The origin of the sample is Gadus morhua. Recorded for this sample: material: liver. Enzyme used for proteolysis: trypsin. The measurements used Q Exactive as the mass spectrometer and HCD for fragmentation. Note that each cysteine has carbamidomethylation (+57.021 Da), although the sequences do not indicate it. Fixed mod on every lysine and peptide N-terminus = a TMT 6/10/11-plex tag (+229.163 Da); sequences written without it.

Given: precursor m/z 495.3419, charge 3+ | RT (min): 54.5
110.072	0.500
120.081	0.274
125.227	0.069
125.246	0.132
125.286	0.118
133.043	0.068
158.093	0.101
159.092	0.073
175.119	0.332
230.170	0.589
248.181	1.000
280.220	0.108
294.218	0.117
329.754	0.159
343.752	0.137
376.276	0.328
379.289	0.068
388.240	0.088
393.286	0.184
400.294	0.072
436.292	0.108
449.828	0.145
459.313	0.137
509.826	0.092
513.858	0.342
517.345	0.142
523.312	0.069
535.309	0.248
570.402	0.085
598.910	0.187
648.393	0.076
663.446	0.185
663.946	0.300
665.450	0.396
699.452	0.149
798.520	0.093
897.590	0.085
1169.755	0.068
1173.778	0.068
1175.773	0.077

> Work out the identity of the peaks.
{"175.119": "y1", "699.452": "y6", "798.520": "y7", "897.590": "y8", "294.218": "b1^2+", "343.752": "b2^2+", "393.286": "b3^2+", "449.828": "b4^2+", "513.858": "b5^2+", "570.402": "b6^2+", "598.910": "b7^2+", "158.093": "y1-NH3", "230.170": "cleaved tag"}

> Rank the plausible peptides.
KVVLQLGLR - almost certain

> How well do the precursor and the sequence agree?
Theoretical m/z = 495.3411, thus error = +1.6 ppm.